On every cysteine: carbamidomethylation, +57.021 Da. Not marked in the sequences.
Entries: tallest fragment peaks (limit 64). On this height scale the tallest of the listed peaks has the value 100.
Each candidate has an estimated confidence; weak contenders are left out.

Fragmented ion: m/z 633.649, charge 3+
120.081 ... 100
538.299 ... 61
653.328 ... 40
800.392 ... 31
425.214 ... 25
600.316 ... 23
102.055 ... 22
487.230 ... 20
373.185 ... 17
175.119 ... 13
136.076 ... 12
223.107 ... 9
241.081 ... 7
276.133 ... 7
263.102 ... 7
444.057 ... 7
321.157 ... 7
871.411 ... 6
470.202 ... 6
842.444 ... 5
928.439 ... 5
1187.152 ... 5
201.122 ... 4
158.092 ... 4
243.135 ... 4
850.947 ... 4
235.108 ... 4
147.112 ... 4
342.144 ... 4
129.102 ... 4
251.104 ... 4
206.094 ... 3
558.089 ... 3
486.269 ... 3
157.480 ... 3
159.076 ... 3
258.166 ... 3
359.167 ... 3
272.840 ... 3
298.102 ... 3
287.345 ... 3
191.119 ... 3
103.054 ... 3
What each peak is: [(175.12, "y1 +R"), (425.21, "y3 +SY"), (538.30, "y4 +I"), (653.33, "y5 +D"), (800.39, "y6 +F"), (928.44, "y8 +GA"), (359.17, "b3 +NPF"), (487.23, "b4 +Q"), (600.32, "b5 +I"), (842.44, "b7 +LE"), (158.09, "y1-NH3"), (321.16, "y2-NH3"), (342.14, "b3-NH3"), (470.20, "b4-NH3"), (201.12, "IS internal"), (223.11, "SY-CO internal"), (235.11, "FD-CO internal"), (243.14, "LE internal"), (251.10, "SY internal"), (263.10, "FD internal"), (276.13, "FQ internal"), (373.19, "PFQ internal"), (486.27, "PFQI internal"), (102.06, "imm(E)"), (120.08, "imm(F)"), (136.08, "imm(Y)")]
Best hit: NPFQILEEGAFDISYR (very high)
Molecular formula: C87H127N21O27 | Matched intensity: 87% | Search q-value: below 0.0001 | Source protein: Ig-like domain-containing protein (TPHV1_120073, A0A0B7GQT3) | Measured neutral mass: 1897.925 Da | Order not shown by the fragments: N1-F3, L6-E7, G9-A10, S14-Y15

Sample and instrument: Sample conditions: material: cell pellet. Proteolytic enzyme: trypsin. Instrument for these spectra: Q Exactive.